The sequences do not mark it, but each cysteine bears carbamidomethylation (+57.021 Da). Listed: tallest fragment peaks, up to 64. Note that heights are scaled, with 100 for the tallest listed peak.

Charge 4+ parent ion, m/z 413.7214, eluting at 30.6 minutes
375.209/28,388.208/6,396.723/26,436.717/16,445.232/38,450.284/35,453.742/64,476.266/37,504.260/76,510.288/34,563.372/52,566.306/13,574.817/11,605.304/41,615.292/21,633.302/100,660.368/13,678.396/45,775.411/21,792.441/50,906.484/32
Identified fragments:
y3 +FRK	450.28
y4 +L	563.37
y5 +D	678.40
y6 +N	792.44
y6 2+	396.72
y7 +N	906.48
y7 2+	453.74
y8 2+ +L	510.29
y9 2+ +E	574.82
b4	504.26
b5 +E	633.30
y6-NH3	775.41
y6-NH3 2+	388.21
y7-NH3 2+	445.23
y9-NH3 2+	566.31
b5-H2O	615.29
a4	476.27
a5	605.30
Potential peptides: {"ARFEELNNDLFRK": 0.99}
Modifications: none
Calculated mass: 1650.8478 Da
Matched intensity: 93%
Backbone bonds with an ion: 7 of 12
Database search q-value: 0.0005

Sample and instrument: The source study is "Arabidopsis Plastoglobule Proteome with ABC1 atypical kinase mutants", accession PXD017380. Organism: Arabidopsis thaliana. Experimental condition: strain: Col-0; time: 2.5 weeks growth; medium: soil, 16 hour photoperiod. Digestion: trypsin. For these measurements the instrument was Q Exactive.